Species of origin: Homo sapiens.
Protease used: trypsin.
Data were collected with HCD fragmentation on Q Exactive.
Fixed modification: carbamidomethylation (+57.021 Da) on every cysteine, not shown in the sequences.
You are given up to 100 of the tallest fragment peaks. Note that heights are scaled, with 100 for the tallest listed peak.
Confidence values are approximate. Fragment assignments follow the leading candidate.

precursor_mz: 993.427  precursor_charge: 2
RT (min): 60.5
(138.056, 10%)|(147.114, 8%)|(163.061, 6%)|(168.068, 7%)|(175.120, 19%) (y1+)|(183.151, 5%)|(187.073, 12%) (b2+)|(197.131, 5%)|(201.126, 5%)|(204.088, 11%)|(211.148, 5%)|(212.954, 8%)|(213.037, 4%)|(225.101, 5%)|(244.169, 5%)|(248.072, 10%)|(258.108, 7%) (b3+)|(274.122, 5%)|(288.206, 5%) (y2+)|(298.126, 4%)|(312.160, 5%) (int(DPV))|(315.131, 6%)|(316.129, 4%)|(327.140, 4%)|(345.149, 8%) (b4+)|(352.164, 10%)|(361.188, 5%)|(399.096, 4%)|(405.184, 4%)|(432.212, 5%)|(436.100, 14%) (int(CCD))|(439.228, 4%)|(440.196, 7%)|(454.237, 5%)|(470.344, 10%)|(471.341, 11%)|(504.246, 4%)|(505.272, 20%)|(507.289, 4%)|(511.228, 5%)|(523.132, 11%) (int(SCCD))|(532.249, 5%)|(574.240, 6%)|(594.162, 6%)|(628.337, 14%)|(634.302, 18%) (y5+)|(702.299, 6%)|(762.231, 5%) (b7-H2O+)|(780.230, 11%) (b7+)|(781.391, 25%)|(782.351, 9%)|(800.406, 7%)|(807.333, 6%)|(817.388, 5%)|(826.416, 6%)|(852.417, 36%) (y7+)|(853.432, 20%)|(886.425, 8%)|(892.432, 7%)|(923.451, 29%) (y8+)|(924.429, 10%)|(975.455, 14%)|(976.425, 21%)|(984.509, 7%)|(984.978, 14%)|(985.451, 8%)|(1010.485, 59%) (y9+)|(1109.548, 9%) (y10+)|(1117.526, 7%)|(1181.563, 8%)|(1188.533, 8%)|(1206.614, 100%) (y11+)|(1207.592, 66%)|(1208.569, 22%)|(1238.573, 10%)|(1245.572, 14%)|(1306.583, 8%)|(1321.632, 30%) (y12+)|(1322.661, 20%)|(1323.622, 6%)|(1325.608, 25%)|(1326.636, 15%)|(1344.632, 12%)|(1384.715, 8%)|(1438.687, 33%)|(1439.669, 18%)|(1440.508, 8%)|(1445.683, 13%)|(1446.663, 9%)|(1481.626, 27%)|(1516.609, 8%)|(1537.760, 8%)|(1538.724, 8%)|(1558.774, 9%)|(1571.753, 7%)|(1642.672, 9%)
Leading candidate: GEASCCDPVSAAFEGCLR - 99%
Modifications: only the fixed ones
Chemical formula: C79H124N24O30S3
Theoretical neutral mass: 1984.8077 Da
Matched intensity: 32%
Protein match: NPC intracellular cholesterol transporter 1 (NPC1, O15118)
Location: 319-336
Protein's organism: Homo sapiens
Order not fixed by the main ion series: G1-E2, A12-F13, E14-C16